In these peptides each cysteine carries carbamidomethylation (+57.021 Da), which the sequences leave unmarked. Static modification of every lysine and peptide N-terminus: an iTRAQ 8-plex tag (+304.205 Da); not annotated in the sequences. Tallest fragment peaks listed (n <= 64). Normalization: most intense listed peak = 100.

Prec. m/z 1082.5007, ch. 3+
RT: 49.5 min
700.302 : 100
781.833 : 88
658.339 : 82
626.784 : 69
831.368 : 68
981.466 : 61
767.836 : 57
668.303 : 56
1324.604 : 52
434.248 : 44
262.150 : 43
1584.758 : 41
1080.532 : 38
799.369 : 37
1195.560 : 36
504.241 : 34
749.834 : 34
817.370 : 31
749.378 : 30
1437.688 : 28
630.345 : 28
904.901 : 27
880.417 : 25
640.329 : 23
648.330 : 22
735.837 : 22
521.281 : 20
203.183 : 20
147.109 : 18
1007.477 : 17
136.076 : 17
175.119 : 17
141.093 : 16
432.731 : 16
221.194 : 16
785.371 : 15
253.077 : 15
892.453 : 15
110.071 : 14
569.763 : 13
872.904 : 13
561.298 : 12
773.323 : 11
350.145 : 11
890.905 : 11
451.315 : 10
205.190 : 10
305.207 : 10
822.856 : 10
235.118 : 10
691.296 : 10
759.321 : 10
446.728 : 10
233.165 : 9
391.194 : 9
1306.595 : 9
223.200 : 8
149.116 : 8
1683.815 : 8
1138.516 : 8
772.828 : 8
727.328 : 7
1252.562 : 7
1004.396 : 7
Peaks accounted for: 110.07 imm H, 136.08 imm Y, 175.12 y1, 235.12 internal-HP, 262.15 y2, 350.15 internal-PHD, 391.19 y3, 434.25 b1, 446.73 b5 2+, 504.24 b6 2+, 521.28 b2, 561.30 y5, 569.76 b7 2+, 626.78 b8 2+, 630.35 a3, 640.33 b3-H2O, 648.33 y6, 658.34 b3, 691.30 b9-H2O 2+, 700.30 b9 2+, 749.38 y7, 772.83 b10-H2O 2+, 773.32 b10-NH3 2+, 781.83 b10 2+, 822.86 b11-NH3 2+, 831.37 b11 2+, 880.42 y8, 892.45 b5, 904.90 b12 2+, 981.47 y9, 1007.48 b6, 1080.53 y10, 1138.52 b7, 1195.56 y11, 1252.56 b8, 1306.60 y12-H2O, 1324.60 y12, 1437.69 y13, 1584.76 y14, 1683.82 y15
Call: ESHPHDMNM[Oxidation]YVFIEDVTMTSGIESR - 0.99
Modified residues: oxidation on M9 | Calculated mass: 3244.4782 Da | Matched intensity: 72% | Cleavages seen: 22 of 24 | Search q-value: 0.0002 | Stretches of unproven order: P4-H5, G21-I22

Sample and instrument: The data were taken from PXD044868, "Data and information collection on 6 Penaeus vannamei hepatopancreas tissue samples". Sampled organism(s): Penaeus vannamei. Recorded for this sample: material: hepatopancreas; treatment: white spot syndrome virus infection; time: 12 h post infection. Digestion was done with trypsin. Spectrometer: Q Exactive HF.